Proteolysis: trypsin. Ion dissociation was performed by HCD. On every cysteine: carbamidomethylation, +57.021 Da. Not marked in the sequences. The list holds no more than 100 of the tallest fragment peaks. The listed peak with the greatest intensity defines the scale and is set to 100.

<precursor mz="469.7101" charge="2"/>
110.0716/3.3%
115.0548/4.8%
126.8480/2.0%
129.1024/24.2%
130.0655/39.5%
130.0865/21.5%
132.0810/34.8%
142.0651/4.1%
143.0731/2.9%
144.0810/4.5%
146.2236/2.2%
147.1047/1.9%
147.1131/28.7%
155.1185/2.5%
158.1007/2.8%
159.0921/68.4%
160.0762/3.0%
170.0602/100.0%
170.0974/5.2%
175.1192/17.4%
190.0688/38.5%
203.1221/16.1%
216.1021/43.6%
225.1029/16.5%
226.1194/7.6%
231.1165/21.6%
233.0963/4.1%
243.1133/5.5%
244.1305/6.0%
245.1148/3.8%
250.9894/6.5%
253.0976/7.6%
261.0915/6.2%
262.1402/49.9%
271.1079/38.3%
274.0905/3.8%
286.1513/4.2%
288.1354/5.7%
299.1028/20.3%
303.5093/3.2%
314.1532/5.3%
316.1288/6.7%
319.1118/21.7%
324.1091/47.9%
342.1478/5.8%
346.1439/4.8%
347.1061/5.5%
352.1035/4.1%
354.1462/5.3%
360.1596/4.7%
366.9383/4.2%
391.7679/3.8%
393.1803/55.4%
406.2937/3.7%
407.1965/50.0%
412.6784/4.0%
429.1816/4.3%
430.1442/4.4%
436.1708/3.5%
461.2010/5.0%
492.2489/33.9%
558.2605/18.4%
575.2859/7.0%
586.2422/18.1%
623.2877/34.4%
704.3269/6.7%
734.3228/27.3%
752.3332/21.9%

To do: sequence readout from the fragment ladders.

The precursor is at m/z 469.7101, its charge is 2+, and its neutral mass is 937.406 Da.

y ions in order from the C-terminus, measured from water plus a proton (19.018):
y1 147.1131: +128.0953 = K
y2 262.1402: +115.0271 = D
y3 393.1803: +131.0401 = M
y4 492.2489: +99.0686 = V
y5 623.2877: +131.0388 = M
y6 752.3332: +129.0455 = E
The gap from the last y ion to the whole peptide (MH+) is 186.08, which corresponds to W

For the matched peptide, WEMVMDK, the calculated mass is 937.404 Da.

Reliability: almost certain
Annotated peaks: 129.10 y1-H2O | 130.09 y1-NH3 | 147.11 y1 | 159.09 immonium W | 244.13 y2-H2O | 245.11 y2-NH3 | 262.14 y2 | 288.14 a2 | 316.13 b2 | 342.15 internal EMV-H2O | 346.14 internal VMD | 360.16 internal EMV | 393.18 y3 | 461.20 precursor-NH3++ | 492.25 y4 | 623.29 y5 | 734.32 y6-H2O | 752.33 y6